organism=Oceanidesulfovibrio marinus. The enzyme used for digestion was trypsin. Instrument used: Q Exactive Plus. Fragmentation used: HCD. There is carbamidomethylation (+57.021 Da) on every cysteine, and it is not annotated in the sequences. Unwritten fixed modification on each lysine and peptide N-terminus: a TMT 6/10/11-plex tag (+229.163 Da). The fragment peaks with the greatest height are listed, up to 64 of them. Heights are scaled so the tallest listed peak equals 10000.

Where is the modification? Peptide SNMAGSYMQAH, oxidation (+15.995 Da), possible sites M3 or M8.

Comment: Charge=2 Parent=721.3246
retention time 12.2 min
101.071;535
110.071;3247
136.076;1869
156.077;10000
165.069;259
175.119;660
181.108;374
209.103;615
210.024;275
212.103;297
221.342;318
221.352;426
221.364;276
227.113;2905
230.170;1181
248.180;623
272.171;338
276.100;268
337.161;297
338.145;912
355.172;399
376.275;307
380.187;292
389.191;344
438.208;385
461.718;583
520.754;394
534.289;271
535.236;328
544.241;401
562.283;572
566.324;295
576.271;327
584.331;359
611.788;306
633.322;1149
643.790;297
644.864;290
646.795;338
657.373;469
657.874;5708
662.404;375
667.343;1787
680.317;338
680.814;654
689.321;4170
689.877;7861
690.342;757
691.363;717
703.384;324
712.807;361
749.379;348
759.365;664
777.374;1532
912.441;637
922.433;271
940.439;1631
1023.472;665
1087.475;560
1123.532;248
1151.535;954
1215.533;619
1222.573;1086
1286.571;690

The modification sits at M8, so the peptide is SNMAGSYM[+15.9949]QAH. The observation of b4 at 633.322, b6 at 777.374 and b7 at 940.439 is consistent with M8 and inconsistent with M3.

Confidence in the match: confident
Fragment matches: 101.07 immonium Q; 110.07 immonium H; 136.08 immonium Y; 156.08 y1; 209.10 y2-18; 227.11 y2; 230.17 intact tag; 276.10 int. M[+15.9949]Q; 337.16 y3-18; 338.15 y3-17; 355.17 y3; 438.21 y4-64; 534.29 a3; 562.28 b3; 633.32 b4; 689.32 prec-64(2+); 690.34 b5; 712.81 prec-17(2+); 749.38 a6; 759.37 b6-18; 777.37 b6; 912.44 a7; 922.43 b7-18; 940.44 b7; 1023.47 b8-64; 1087.48 b8; 1151.54 b9-64; 1215.53 b9; 1222.57 b10-64; 1286.57 b10